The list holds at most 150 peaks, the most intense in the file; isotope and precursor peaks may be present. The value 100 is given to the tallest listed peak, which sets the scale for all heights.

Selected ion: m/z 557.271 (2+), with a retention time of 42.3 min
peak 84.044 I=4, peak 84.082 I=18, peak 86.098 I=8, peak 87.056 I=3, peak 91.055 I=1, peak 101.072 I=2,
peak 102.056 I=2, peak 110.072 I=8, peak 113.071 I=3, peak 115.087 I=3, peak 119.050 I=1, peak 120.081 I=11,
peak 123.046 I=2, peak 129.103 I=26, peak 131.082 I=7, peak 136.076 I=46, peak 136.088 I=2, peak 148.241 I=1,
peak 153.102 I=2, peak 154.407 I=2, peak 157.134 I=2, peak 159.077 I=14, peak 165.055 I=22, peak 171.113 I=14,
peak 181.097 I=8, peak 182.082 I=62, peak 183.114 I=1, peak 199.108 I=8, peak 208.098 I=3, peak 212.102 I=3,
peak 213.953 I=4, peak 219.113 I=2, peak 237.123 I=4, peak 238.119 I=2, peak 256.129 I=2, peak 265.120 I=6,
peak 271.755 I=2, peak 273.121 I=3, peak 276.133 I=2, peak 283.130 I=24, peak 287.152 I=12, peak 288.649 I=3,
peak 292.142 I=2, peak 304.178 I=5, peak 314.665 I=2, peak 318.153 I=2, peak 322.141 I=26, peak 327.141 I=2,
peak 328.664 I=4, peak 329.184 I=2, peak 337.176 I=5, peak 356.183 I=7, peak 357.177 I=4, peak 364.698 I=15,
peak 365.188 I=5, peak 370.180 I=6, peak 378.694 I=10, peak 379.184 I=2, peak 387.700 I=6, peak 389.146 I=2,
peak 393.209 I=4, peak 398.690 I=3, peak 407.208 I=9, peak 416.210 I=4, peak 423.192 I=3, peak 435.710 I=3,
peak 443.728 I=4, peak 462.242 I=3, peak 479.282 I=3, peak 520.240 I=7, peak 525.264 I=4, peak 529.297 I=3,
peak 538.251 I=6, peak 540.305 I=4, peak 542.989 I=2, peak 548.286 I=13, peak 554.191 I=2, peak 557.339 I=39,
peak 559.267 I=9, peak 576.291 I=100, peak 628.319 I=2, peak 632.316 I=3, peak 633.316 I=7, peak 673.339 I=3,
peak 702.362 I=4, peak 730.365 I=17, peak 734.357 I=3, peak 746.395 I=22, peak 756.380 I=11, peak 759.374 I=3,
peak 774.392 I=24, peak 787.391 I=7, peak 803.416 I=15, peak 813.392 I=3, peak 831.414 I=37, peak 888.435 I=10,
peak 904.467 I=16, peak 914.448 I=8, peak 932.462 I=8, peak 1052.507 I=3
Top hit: FRTGNPTGTY
Probability: 0.99
Modifications: none
Theoretical neutral mass: 1112.5251 Da
Share of listed intensity explained: 64%
From protein: Probable ATP-dependent RNA helicase DDX5 (DDX5, P17844)
Position in protein: 558-567
Organism: Homo sapiens
Measured neutral mass: 1112.527 Da
Order not fixed by the main ion series: F1-R2, T3-N5
Peak annotations: 87.056 -> imm N | 120.081 -> imm F | 131.082 -> int(TG-CO) | 136.076 -> imm Y | 159.077 -> int(TG) | 171.113 -> int(PT-CO) | 181.097 -> int(PT-H2O) | 182.082 -> y1 | 199.108 -> int(PT) | 212.102 -> int(NP) | 238.119 -> int(PTG-H2O) | 256.129 -> int(PTG) | 265.120 -> y2-H2O | 273.121 -> int(TGN) | 283.130 -> y2 | 287.152 -> b2-NH3 | 288.649 -> b5 2+ | 304.178 -> b2 | 322.141 -> y3-H2O | 328.664 -> b6-NH3 2+ | 337.176 -> b6 2+ | 357.177 -> int(PTGT) | 378.694 -> b7-H2O 2+ | 379.184 -> b7-NH3 2+ | 387.700 -> b7 2+ | 407.208 -> b8-H2O 2+ | 416.210 -> b8 2+ | 423.192 -> y4-H2O | 520.240 -> y5-H2O | 538.251 -> y5 | 559.267 -> b5-NH3 | 576.291 -> b5 | 673.339 -> b6 | 746.395 -> a7 | 756.380 -> b7-H2O | 774.392 -> b7 | 803.416 -> a8 | 831.414 -> b8 | 904.467 -> a9 | 914.448 -> b9-H2O | 932.462 -> b9

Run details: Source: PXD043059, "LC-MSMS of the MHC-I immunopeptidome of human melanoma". The origin of the sample is Homo sapiens. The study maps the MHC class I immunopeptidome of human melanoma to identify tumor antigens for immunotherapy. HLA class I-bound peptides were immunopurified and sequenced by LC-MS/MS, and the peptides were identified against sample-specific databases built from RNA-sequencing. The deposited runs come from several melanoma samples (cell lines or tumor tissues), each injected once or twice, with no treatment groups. Sample details: extract: MHC class I immunoprecipitated peptides. Protease: none. Analysis was carried out on orbitrap.